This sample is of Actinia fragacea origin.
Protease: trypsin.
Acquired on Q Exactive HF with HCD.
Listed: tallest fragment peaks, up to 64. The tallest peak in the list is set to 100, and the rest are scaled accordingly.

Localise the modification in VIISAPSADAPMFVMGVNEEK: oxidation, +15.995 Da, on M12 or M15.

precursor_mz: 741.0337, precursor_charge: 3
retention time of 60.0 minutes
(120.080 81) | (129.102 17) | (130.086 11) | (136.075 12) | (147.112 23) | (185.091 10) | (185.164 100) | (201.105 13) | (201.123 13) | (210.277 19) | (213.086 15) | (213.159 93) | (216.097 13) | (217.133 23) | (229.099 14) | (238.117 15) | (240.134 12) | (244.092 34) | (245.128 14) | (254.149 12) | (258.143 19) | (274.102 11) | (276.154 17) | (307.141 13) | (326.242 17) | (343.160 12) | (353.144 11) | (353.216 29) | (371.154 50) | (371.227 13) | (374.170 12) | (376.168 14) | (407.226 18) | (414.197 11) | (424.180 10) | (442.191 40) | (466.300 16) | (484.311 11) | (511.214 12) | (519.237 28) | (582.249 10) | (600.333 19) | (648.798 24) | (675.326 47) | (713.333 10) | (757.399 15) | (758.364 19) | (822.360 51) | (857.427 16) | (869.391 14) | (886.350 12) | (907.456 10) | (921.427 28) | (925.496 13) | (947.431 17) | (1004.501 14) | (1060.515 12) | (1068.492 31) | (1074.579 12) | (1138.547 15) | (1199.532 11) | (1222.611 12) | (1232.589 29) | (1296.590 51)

y(7) at 822.360, y(8) at 921.427 and y(9) at 1068.492 can be matched with the modification on M15, but not with it on M12. Modified at M15: VIISAPSADAPMFVM[+15.9949]GVNEEK.

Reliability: 99%
Peaks accounted for:
185.164  a(2)
213.159  b(2)
120.080  F immonium
822.360  y(7)
1296.590  y(11)
371.154  int. PSAD
675.326  y(6)
442.191  int. PSADA
244.092  int. NE
1068.492  y(9)
1232.589  y(11)-CH4SO
921.427  y(8)
519.237  y(4)
648.798  y(11)++
147.112  y(1)
758.364  y(7)-CH4SO
258.143  y(2)-H2O
276.154  y(2)
326.242  b(3)
129.102  y(1)-H2O
857.427  y(8)-CH4SO
466.300  b(5)-H2O
869.391  y(16)++
1004.501  y(9)-CH4SO
229.099  int. PM
376.168  int. PMF
925.496  b(10)
216.097  int. NE-CO
201.105  int. PM-CO
201.123  int. IS
343.160  int. VNE
484.311  b(5)
274.102  int. SAD
1199.532  y(10)
130.086  y(1)-NH3
185.091  int. PS